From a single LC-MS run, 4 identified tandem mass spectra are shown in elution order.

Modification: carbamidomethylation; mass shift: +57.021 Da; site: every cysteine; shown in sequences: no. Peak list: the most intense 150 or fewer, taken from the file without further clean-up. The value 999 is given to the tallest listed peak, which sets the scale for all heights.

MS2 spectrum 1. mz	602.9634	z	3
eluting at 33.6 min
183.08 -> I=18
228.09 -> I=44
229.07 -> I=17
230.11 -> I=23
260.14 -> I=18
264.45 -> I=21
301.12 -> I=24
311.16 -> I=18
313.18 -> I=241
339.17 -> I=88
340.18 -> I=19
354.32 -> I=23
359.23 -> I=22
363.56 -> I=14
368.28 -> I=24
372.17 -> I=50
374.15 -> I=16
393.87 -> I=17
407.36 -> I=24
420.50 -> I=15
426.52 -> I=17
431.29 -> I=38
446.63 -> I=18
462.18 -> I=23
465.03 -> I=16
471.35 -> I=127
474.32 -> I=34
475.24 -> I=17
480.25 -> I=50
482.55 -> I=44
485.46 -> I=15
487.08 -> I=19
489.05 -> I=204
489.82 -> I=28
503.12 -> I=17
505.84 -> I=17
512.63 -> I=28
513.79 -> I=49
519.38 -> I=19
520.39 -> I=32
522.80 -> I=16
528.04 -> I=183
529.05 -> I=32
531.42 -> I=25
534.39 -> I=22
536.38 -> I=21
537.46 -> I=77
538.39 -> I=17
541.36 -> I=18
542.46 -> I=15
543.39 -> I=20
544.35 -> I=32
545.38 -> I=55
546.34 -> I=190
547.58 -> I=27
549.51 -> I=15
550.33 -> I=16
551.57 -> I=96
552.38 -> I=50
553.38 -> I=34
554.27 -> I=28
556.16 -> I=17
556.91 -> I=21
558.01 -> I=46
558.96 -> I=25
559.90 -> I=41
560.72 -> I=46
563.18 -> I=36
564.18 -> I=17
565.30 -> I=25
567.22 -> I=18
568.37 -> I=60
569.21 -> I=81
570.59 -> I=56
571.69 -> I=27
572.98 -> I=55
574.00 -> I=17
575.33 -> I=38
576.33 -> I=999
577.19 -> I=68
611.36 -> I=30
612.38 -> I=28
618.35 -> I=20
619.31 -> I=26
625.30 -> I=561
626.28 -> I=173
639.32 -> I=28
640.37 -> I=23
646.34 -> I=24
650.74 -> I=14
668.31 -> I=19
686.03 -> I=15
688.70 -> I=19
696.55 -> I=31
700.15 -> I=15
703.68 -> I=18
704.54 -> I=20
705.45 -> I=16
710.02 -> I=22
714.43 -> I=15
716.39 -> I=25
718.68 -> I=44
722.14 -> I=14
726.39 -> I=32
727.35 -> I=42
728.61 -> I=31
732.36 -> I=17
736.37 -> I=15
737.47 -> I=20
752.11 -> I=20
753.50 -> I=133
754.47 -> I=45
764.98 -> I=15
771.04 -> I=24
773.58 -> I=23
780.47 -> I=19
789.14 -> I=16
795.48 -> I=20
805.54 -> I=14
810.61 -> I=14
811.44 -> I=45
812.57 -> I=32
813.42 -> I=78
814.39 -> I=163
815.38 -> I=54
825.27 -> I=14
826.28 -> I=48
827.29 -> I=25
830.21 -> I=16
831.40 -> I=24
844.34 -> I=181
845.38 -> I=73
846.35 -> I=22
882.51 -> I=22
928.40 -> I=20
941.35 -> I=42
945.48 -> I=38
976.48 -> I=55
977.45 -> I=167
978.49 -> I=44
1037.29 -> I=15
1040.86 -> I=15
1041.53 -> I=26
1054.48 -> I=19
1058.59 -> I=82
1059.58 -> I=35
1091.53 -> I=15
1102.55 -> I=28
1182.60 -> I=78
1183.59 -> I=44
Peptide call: SAAAADGGDQPLQPPGAAGR (0.99)
Matched peaks: 230.11 [b3], 301.12 [b4], 313.18 [y7++], 372.17 [b5], 431.29 [y5], 471.35 [b11++], 528.04 [b12++], 544.35 [b7], 546.34 [y11++], 625.30 [y7], 626.28 [y7 13C], 716.39 [b9], 753.50 [y8], 754.47 [y8 13C], 844.34 [b10], 845.38 [b10 13C], 941.35 [b11], 1182.60 [b13], 1183.59 [b13 13C]

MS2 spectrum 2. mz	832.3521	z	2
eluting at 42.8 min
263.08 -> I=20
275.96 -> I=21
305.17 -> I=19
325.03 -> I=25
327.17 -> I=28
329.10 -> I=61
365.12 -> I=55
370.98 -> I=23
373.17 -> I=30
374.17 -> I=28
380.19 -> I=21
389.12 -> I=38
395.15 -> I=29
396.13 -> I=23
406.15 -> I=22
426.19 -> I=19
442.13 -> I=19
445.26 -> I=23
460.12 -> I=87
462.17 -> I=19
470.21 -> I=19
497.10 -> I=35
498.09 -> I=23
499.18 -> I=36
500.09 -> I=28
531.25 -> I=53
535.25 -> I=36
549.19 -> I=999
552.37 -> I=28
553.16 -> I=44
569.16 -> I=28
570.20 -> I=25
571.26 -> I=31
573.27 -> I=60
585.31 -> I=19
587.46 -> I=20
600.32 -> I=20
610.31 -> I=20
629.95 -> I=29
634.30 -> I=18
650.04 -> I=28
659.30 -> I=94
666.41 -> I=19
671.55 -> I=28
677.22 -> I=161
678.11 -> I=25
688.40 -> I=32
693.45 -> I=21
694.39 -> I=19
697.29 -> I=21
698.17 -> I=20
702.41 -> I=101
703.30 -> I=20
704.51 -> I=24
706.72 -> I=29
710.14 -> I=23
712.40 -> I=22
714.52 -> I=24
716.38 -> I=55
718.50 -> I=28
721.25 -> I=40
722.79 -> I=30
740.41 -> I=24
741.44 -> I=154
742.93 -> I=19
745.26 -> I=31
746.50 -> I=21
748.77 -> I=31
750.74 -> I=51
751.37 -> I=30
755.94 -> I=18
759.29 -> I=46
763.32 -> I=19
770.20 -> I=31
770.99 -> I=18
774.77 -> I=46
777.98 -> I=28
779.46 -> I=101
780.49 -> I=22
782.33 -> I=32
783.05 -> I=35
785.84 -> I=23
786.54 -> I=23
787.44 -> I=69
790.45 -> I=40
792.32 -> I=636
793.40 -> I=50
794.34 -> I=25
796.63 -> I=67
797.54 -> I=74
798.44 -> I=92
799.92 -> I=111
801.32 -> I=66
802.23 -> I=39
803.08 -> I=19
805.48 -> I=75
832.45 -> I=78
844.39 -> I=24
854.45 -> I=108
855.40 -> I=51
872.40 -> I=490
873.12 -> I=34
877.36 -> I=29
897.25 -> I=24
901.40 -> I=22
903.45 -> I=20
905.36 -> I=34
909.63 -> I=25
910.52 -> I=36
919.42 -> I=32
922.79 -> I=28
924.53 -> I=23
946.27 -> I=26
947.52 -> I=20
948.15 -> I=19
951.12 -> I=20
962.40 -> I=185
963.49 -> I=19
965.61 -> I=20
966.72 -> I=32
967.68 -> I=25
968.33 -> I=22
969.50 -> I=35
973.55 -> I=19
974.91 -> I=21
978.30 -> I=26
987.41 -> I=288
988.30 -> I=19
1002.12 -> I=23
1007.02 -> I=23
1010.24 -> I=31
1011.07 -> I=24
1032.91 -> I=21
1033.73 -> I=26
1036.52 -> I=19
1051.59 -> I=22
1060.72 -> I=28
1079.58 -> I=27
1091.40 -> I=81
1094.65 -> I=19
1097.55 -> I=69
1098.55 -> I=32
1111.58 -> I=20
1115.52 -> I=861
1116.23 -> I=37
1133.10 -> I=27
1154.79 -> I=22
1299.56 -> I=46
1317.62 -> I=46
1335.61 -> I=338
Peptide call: SQLPM(ox)EGLDQPSCDA (0.99)
Matched peaks: 329.10 [b3], 365.12 [y3], 549.19 [y5], 573.27 [b5], 659.30 [y6-H2O], 677.22 [y6], 678.11 [y6 13C], 702.41 [b6], 703.30 [b6 13C], 741.44 [b7-H2O], 759.29 [b7], 792.32 [y7], 793.40 [y7 13C], 854.45 [b8-H2O], 872.40 [b8], 905.36 [y8], 962.40 [y9], 963.49 [y9 13C], 969.50 [b9-H2O], 987.41 [b9], 988.30 [b9 13C], 1091.40 [y10], 1097.55 [b10-H2O], 1115.52 [b10], 1299.56 [b12], 1335.61 [y12]

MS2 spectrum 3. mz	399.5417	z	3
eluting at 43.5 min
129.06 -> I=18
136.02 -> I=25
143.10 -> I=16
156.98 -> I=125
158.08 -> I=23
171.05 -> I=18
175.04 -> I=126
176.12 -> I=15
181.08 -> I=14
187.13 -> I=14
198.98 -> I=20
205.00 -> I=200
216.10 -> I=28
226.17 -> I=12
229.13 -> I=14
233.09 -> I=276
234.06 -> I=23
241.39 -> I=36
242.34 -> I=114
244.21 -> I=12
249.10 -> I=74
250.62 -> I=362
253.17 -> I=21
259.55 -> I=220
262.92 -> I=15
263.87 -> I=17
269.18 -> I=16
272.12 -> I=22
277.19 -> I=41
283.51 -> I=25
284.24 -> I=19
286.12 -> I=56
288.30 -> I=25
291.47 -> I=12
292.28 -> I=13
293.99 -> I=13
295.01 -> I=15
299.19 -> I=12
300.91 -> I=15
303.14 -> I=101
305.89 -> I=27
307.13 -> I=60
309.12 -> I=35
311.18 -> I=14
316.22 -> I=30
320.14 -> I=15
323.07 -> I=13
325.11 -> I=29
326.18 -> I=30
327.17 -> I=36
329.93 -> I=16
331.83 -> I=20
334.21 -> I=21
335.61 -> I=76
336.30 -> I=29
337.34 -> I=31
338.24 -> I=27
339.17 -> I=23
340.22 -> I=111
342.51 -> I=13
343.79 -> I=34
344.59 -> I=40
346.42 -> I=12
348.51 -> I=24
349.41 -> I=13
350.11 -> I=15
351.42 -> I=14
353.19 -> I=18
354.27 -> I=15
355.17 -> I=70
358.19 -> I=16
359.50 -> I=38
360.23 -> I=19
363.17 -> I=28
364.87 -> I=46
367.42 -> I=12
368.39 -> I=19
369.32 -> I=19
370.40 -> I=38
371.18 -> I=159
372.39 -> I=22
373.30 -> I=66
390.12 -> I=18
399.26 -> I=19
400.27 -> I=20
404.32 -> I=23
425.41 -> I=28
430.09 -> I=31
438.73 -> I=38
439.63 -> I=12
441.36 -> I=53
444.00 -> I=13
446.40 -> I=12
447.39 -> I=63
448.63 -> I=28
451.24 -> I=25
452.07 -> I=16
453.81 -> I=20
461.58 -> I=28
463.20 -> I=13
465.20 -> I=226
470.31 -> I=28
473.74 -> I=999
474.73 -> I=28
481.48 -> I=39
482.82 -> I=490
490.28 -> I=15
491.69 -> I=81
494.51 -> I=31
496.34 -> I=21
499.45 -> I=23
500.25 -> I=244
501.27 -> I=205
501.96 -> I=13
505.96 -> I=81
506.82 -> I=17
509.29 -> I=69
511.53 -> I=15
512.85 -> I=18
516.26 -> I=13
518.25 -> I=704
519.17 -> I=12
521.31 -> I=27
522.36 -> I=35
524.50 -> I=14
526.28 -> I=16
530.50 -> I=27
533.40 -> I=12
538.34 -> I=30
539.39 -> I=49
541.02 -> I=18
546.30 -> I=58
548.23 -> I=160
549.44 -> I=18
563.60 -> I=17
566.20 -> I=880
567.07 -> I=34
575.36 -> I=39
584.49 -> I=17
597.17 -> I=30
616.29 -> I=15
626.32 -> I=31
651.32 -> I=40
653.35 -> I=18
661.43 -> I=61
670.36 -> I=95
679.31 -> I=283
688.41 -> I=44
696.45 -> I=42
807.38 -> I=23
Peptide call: TMYLGIQSQR (0.99)
Matched peaks: 136.02 [Imm-Y], 156.98 [y1-H2O], 175.04 [y1], 205.00 [a2], 233.09 [b2], 259.55 [y4++], 303.14 [y2], 340.22 [b6++], 473.74 [y8-H2O++], 482.82 [y8++], 500.25 [y4-H2O], 509.29 [b4], 518.25 [y4], 519.17 [y4 13C], 548.23 [y9++ or b5-H2O], 566.20 [b5], 567.07 [b5 13C], 670.36 [y6-H2O], 679.31 [b6], 688.41 [y6], 807.38 [b7]

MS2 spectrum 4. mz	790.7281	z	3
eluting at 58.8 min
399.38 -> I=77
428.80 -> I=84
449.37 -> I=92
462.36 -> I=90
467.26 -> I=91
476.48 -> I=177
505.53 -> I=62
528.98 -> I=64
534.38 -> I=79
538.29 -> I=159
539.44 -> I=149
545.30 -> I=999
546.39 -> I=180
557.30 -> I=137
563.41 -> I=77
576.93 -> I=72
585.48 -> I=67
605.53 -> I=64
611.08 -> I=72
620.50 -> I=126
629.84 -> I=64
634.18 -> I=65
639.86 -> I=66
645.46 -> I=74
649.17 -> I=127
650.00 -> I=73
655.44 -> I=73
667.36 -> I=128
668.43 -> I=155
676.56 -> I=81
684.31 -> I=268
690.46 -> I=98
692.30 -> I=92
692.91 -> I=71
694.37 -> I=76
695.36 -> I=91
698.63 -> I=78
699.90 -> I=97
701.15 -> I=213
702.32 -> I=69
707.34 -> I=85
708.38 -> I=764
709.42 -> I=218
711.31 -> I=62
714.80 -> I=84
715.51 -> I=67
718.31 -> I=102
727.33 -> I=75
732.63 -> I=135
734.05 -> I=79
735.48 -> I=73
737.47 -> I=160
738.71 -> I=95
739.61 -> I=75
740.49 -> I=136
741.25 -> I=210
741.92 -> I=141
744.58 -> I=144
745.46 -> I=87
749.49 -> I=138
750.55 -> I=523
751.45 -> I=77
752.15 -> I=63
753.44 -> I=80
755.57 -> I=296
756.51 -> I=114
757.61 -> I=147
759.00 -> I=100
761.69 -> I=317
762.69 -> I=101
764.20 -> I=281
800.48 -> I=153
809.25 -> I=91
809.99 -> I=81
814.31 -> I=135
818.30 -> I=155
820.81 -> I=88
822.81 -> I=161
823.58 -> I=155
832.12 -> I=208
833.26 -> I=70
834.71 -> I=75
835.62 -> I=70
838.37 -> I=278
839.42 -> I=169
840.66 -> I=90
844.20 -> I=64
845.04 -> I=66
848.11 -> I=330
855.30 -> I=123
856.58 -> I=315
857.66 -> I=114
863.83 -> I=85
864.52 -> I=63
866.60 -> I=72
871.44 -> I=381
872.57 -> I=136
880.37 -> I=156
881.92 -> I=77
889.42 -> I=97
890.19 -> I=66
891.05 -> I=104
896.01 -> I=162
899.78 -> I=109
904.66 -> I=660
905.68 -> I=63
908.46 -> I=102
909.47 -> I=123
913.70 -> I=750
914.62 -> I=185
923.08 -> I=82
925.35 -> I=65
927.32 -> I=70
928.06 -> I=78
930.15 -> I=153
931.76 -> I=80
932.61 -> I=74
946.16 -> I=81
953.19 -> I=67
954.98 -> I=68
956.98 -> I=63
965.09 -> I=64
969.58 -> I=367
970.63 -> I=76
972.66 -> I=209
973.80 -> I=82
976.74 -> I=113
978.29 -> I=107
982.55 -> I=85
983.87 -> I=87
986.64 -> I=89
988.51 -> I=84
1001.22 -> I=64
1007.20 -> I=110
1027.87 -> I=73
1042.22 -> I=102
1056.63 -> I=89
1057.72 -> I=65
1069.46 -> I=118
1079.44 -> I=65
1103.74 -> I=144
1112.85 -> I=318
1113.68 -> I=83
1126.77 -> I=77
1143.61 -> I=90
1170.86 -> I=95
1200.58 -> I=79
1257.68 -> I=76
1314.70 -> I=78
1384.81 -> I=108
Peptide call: RLEWVATISGGGGNTYYPDSVK (0.99)
Matched peaks: 399.38 [b3], 428.80 [b7++], 545.30 [y5], 546.39 [y5 13C], 557.30 [b10++ or a4], 585.48 [b4], 667.36 [b5-NH3], 684.31 [b5], 699.90 [b14++], 708.38 [y6], 709.42 [y6 13C], 737.47 [b6-H2O], 750.55 [b15++], 755.57 [b6], 756.51 [b6 13C], 832.12 [b16++], 856.58 [b7], 857.66 [b7 13C], 871.44 [y7], 872.57 [y7 13C], 904.66 [b17-H2O++], 913.70 [b17++], 969.58 [b8], 970.63 [b8 13C], 972.66 [y8], 973.80 [y8 13C], 986.64 [y19++], 1056.63 [b9], 1057.72 [b9 13C], 1112.85 [b21++], 1143.61 [y10], 1200.58 [y11], 1257.68 [y12], 1314.70 [y13]

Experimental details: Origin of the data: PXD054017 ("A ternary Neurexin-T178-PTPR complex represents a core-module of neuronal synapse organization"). Organisms in this study: Mus musculus and Rattus norvegicus. Digestion was done with trypsin. Ion dissociation was performed by CID. Expect fragment mass errors of up to 0.5 m/z.